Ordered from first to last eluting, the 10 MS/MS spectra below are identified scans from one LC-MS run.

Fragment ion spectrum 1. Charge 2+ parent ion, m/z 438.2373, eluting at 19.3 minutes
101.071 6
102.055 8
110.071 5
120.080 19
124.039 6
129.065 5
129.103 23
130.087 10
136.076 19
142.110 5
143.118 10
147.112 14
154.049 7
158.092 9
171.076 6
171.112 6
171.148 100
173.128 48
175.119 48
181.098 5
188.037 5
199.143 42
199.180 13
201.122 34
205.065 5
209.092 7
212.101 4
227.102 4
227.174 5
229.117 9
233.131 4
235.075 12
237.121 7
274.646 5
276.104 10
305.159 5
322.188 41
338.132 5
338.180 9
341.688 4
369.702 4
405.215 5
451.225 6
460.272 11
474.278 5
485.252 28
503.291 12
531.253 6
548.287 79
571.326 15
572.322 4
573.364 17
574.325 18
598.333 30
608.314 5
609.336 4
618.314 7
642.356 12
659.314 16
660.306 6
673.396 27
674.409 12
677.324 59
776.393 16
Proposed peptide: VVEPEFR (confidence 0.99)
Chemical formula: C40H62N10O12 | Share of listed intensity explained: 52% | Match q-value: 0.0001 | Precursor neutral mass: 874.460 Da
Peak annotations: 102.055 [Imm-E]; 120.080 [Imm-F]; 158.092 [y1-NH3]; 171.148 [a2]; 175.119 [y1]; 199.143 [b2]; 201.122 [internal-VE-CO]; 209.092 [internal-EP-H2O]; 227.102 [internal-EP]; 229.117 [internal-VE]; 274.646 [y4 2+]; 305.159 [y2-NH3]; 322.188 [y2]; 451.225 [y3]; 531.253 [y4-NH3]; 548.287 [y4]; 659.314 [y5-H2O]; 660.306 [y5-NH3]; 677.324 [y5]; 776.393 [y6]

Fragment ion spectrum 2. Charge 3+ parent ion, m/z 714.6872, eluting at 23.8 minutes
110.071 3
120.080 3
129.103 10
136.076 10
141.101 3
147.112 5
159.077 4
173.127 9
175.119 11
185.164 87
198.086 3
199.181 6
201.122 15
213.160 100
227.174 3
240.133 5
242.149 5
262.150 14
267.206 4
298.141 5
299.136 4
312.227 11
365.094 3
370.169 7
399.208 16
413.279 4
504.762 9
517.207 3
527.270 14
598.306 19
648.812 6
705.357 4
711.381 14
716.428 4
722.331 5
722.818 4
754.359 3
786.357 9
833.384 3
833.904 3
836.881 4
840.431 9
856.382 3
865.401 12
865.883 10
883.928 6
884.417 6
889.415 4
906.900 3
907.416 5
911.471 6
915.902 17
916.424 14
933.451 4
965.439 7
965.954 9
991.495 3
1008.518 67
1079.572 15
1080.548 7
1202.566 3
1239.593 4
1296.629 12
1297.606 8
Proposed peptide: VLVTGTGAM(ox)GC(cam)APAELAQHSR (confidence 0.99)
Chemical formula: C88H148N28O30S2 | Share of listed intensity explained: 78% | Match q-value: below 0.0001 | Precursor neutral mass: 2141.040 Da
Peak annotations: 110.071 [Imm-H]; 159.077 [internal-TG]; 173.127 [internal-VT-CO]; 175.119 [y1]; 185.164 [a2]; 201.122 [internal-VT]; 213.160 [b2]; 240.133 [internal-APA]; 262.150 [y2]; 298.141 [internal-PAE]; 312.227 [b3]; 365.094 [internal-M(ox)GC(cam)]; 399.208 [y3]; 413.279 [b4]; 504.762 [y9 2+]; 527.270 [y4]; 598.306 [y5]; 648.812 [y12 2+]; 711.381 [y6]; 722.331 [y13 2+]; 754.359 [y15-CH4SO 2+]; 786.357 [y15 2+]; 836.881 [y16 2+]; 840.431 [y7]; 856.382 [y17-H2O 2+]; 865.401 [y17 2+]; 906.900 [y18-H2O 2+]; 907.416 [y18-NH3 2+]; 911.471 [y8]; 915.902 [y18 2+]; 933.451 [y19-CH4SO 2+]; 965.439 [y19 2+]; 991.495 [y9-NH3]; 1008.518 [y9]; 1079.572 [y10]; 1239.593 [y11]; 1296.629 [y12]

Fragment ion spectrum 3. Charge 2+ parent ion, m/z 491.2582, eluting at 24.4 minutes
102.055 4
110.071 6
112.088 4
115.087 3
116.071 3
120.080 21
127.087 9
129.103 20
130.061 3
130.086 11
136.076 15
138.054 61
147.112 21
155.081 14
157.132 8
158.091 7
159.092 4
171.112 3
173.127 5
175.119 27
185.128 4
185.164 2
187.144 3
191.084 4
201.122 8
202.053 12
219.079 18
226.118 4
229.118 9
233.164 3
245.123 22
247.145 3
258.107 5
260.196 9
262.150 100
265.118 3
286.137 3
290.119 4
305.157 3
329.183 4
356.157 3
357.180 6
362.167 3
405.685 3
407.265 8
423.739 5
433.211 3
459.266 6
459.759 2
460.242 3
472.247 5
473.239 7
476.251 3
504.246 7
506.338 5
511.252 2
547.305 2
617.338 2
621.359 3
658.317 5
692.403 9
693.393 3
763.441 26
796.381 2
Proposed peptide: AM(ox)AADVFIK (confidence 0.99)
Chemical formula: C44H72N10O13S | Share of listed intensity explained: 33% | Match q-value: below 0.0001 | Precursor neutral mass: 980.502 Da
Peak annotations: 120.080 [Imm-F]; 129.103 [y1-H2O]; 130.086 [y1-NH3]; 147.112 [y1]; 155.081 [b2-CH4SO]; 191.084 [a2]; 219.079 [b2]; 226.118 [b3-CH4SO]; 258.107 [internal-AAD]; 260.196 [y2]; 286.137 [internal-ADV]; 290.119 [b3]; 407.265 [y3]; 506.338 [y4]; 511.252 [b6-CH4SO]; 621.359 [y5]; 658.317 [b7-CH4SO]; 692.403 [y6]; 763.441 [y7]

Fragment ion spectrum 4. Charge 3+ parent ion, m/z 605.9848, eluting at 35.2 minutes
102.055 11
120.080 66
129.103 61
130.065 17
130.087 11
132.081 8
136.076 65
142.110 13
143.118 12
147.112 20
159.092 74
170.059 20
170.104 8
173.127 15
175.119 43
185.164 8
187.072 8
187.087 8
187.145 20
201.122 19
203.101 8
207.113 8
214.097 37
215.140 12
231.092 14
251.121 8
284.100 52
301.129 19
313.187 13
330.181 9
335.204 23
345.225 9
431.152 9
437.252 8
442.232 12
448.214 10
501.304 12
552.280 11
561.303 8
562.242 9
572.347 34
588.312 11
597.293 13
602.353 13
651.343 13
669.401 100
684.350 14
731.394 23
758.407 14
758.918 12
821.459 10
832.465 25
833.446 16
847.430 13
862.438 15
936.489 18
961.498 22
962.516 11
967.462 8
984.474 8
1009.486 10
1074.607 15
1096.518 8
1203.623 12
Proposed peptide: WNPSKEIEYPGQVLR (confidence 0.99)
Chemical formula: C83H126N22O24 | Share of listed intensity explained: 43% | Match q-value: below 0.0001 | Precursor neutral mass: 1814.933 Da
Peak annotations: 102.055 [Imm-E]; 136.076 [Imm-Y]; 159.092 [Imm-W]; 175.119 [y1]; 284.100 [b2-NH3]; 301.129 [b2]; 313.187 [internal-PSK]; 335.204 [y6 2+]; 572.347 [y5]; 669.401 [y6]; 684.350 [internal-PSKEIE]; 758.407 [y13 2+]; 832.465 [y7]; 961.498 [y8]; 967.462 [b8-NH3]; 984.474 [b8]; 1203.623 [y10]

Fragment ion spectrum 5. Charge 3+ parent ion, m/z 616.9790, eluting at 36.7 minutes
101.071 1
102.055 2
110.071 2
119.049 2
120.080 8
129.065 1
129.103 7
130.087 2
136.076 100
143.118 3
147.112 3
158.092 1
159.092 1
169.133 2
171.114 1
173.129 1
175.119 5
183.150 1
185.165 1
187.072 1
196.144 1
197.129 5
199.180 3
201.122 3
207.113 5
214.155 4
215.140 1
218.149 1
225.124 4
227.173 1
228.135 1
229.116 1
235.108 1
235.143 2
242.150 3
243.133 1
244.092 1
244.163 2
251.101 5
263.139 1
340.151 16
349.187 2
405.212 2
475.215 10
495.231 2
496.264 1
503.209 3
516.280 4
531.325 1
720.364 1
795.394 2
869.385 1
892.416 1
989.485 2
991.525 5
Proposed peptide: VYAAVLENPGDGFPNASK (confidence 0.90)
Chemical formula: C83H125N21O27 | Share of listed intensity explained: 63% | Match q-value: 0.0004 | Precursor neutral mass: 1847.915 Da
Peak annotations: 102.055 [Imm-E]; 120.080 [Imm-F]; 129.103 [y1-H2O]; 130.087 [y1-NH3]; 136.076 [Imm-Y]; 143.118 [internal-AV-CO]; 147.112 [y1]; 171.114 [internal-AV]; 207.113 [internal-YA-CO]; 215.140 [internal-LE-CO]; 225.124 [internal-LE-H2O]; 235.108 [internal-YA]; 235.143 [a2]; 242.150 [internal-AAV]; 243.133 [internal-LE]; 244.092 [internal-EN]; 263.139 [b2]; 405.212 [b4]; 495.231 [y10 2+]; 516.280 [y5]; 720.364 [y7]; 892.416 [y9]

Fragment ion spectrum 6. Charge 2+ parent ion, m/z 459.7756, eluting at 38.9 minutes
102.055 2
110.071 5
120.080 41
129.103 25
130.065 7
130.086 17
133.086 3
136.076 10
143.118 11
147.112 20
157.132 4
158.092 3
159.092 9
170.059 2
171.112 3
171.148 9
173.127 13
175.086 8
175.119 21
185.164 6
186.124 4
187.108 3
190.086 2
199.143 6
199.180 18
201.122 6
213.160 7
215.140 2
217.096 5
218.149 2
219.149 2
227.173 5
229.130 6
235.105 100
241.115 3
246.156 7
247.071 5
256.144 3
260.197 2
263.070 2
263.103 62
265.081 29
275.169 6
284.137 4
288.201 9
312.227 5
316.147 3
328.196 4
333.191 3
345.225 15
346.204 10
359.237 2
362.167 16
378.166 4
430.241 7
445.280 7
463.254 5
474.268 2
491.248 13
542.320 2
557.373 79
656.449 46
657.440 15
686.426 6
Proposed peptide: DFVVLVAR (confidence 0.98)
Chemical formula: C43H71N11O11 | Share of listed intensity explained: 58% | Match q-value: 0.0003 | Precursor neutral mass: 917.537 Da
Peak annotations: 120.080 [Imm-F]; 143.118 [internal-VA-CO]; 158.092 [y1-NH3]; 171.112 [internal-VA]; 171.148 [internal-VV-CO]; 175.119 [y1]; 185.164 [internal-VL-CO]; 199.143 [internal-VV]; 213.160 [internal-VL]; 229.130 [y2-NH3]; 235.105 [a2]; 246.156 [y2]; 263.103 [b2]; 312.227 [internal-VVL]; 328.196 [y3-NH3]; 345.225 [y3]; 362.167 [b3]; 557.373 [y5]; 656.449 [y6]

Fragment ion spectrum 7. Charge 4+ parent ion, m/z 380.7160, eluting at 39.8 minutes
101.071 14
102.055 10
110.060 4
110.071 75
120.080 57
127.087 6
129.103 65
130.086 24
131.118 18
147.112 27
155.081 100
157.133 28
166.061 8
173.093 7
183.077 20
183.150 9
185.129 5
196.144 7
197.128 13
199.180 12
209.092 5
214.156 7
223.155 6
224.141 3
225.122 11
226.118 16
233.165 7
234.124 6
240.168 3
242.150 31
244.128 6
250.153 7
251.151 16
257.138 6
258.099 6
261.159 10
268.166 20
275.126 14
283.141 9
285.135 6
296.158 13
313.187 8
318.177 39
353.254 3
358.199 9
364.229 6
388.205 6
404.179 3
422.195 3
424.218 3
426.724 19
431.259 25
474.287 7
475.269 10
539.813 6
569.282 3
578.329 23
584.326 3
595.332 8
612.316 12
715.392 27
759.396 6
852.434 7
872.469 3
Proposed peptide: EALQLIHHFLGNK (confidence 0.99)
Chemical formula: C70H110N20O18 | Share of listed intensity explained: 65% | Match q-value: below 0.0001 | Precursor neutral mass: 1518.835 Da
Peak annotations: 101.071 [Imm-Q]; 102.055 [a1]; 110.071 [Imm-H]; 120.080 [Imm-F]; 129.103 [y1-H2O]; 130.086 [y1-NH3]; 147.112 [y1]; 157.133 [internal-AL-CO]; 173.093 [a2]; 183.077 [b2-H2O]; 185.129 [internal-AL]; 214.156 [internal-LQ-CO]; 223.155 [internal-IH-CO]; 242.150 [internal-LQ]; 244.128 [y2-NH3]; 251.151 [internal-IH]; 257.138 [internal-HF-CO]; 261.159 [y2]; 275.126 [internal-HH]; 285.135 [internal-HF]; 296.158 [b3-H2O]; 313.187 [internal-ALQ]; 318.177 [y3]; 358.199 [y6 2+]; 422.195 [internal-HHF]; 424.218 [b4-H2O]; 426.724 [y7 2+]; 431.259 [y4]; 539.813 [y9 2+]; 578.329 [y5]; 595.332 [y10-NH3 2+]; 715.392 [y6]; 852.434 [y7]

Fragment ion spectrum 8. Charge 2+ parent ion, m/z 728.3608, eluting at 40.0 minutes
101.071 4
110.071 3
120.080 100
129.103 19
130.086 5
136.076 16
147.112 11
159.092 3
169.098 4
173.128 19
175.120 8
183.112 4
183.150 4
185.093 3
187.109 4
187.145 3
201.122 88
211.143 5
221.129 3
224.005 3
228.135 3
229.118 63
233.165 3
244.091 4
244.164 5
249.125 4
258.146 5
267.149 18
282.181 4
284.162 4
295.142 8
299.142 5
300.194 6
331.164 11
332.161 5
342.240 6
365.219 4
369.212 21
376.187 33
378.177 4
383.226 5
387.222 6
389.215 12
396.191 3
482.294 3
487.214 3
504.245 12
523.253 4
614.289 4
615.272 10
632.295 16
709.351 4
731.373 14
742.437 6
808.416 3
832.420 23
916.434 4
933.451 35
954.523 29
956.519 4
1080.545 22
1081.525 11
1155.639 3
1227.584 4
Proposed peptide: DLFFTTVQDNQK (confidence 0.99)
Chemical formula: C65H98N16O22 | Share of listed intensity explained: 70% | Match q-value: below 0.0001 | Precursor neutral mass: 1454.707 Da
Peak annotations: 101.071 [Imm-Q]; 120.080 [Imm-F]; 129.103 [y1-H2O]; 130.086 [y1-NH3]; 147.112 [y1]; 201.122 [a2]; 221.129 [internal-FT-CO]; 228.135 [internal-VQ]; 229.118 [b2]; 244.091 [internal-QD]; 249.125 [internal-FT]; 258.146 [y2-NH3]; 267.149 [internal-FF-CO]; 295.142 [internal-FF]; 376.187 [b3]; 389.215 [y3]; 396.191 [internal-FFT]; 487.214 [y4-NH3]; 504.245 [y4]; 523.253 [b4]; 614.289 [y5-H2O]; 615.272 [y5-NH3]; 632.295 [y5]; 731.373 [y6]; 832.420 [y7]; 916.434 [y8-NH3]; 933.451 [y8]; 1080.545 [y9]; 1227.584 [y10]

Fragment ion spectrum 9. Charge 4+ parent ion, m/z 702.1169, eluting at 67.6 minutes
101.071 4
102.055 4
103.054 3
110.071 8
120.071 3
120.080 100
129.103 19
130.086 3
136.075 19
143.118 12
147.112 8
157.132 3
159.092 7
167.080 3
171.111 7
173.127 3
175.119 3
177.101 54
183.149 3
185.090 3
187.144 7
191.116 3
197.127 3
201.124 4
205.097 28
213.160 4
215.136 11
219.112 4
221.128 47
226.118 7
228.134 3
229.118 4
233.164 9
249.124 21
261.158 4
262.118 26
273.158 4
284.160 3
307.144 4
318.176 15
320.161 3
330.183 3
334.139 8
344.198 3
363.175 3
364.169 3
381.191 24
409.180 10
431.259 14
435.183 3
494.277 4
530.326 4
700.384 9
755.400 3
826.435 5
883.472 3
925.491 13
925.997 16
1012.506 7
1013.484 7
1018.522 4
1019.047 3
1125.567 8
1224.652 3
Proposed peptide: GFGFITFADPSVVDKVIEDTHVINGK (confidence 0.90)
Chemical formula: C129H197N31O39 | Share of listed intensity explained: 79% | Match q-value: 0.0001 | Precursor neutral mass: 2804.438 Da
Peak annotations: 102.055 [Imm-E]; 110.071 [Imm-H]; 120.080 [Imm-F]; 129.103 [y1-H2O]; 130.086 [y1-NH3]; 147.112 [y1]; 167.080 [internal-PS-H2O]; 177.101 [a2]; 185.090 [internal-PS]; 187.144 [internal-IT-CO]; 191.116 [internal-FA-CO]; 197.127 [internal-IT-H2O]; 205.097 [b2]; 213.160 [internal-VI]; 215.136 [internal-IT]; 219.112 [internal-FA]; 221.128 [internal-TF-CO]; 228.134 [internal-IN]; 233.164 [internal-FI-CO]; 249.124 [internal-TF]; 261.158 [internal-FI]; 262.118 [b3]; 284.160 [internal-PSV]; 318.176 [y3]; 320.161 [internal-TFA]; 334.139 [internal-FAD]; 381.191 [a4]; 409.180 [b4]; 431.259 [y4]; 435.183 [internal-TFAD]; 530.326 [y5]; 883.472 [y8]; 925.491 [y17 2+]; 925.997 [y17 2+ 13C]; 1012.506 [y9]; 1018.522 [y19 2+]; 1125.567 [y10]; 1224.652 [y11]

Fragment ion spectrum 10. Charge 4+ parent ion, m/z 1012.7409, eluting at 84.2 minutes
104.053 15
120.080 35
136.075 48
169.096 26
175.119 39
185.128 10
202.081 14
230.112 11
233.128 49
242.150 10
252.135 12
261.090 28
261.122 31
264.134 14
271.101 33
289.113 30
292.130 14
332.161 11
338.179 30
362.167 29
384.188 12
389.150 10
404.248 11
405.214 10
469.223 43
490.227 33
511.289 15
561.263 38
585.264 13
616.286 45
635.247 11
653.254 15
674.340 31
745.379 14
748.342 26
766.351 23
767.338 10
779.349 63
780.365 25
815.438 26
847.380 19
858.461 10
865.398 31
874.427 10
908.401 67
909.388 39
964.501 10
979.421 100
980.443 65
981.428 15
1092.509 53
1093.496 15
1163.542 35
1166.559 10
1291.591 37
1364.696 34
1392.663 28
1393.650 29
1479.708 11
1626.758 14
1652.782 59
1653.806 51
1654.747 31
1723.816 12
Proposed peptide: GAMEYTIVVAETADSPATLQYLAPYTGAALAEYFMYR (confidence 0.90)
Chemical formula: C185H275N41O57S2 | Share of listed intensity explained: 66% | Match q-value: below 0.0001 | Precursor neutral mass: 4046.934 Da
Peak annotations: 104.053 [Imm-M]; 120.080 [Imm-F]; 136.075 [Imm-Y]; 169.096 [internal-PA]; 175.119 [y1]; 185.128 [internal-LA]; 230.112 [internal-TGA]; 233.128 [internal-PY-CO]; 242.150 [internal-LQ]; 261.090 [internal-ME]; 261.122 [internal-PY]; 264.134 [internal-QY-CO]; 292.130 [internal-QY]; 332.161 [internal-APY]; 338.179 [y2]; 362.167 [internal-PYT]; 389.150 [b4]; 405.214 [internal-LQY]; 469.223 [y3]; 490.227 [y7 2+]; 511.289 [internal-PATLQ]; 561.263 [internal-PYTGAA]; 616.286 [y4]; 635.247 [b6-H2O]; 653.254 [b6]; 748.342 [b7-H2O]; 766.351 [b7]; 779.349 [y5]; 865.398 [b8]; 908.401 [y6]; 979.421 [y7]; 1092.509 [y8]; 1163.542 [y9]; 1291.591 [y11]; 1392.663 [y12]; 1652.782 [y14]; 1723.816 [y15]

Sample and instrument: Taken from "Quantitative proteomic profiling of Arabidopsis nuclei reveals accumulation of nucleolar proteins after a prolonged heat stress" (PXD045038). Organism(s): Arabidopsis thaliana. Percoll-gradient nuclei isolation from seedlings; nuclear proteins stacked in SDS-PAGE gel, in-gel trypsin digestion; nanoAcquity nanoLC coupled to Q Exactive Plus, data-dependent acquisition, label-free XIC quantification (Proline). Conditions of this sample: strain: Col-0; material: seedling nuclei; time: 15-day-old seedlings; medium: MS medium with 1% sucrose; extract: nuclear protein extract. Proteins were proteolysed with trypsin. The instrument in this experiment was Q Exactive Plus.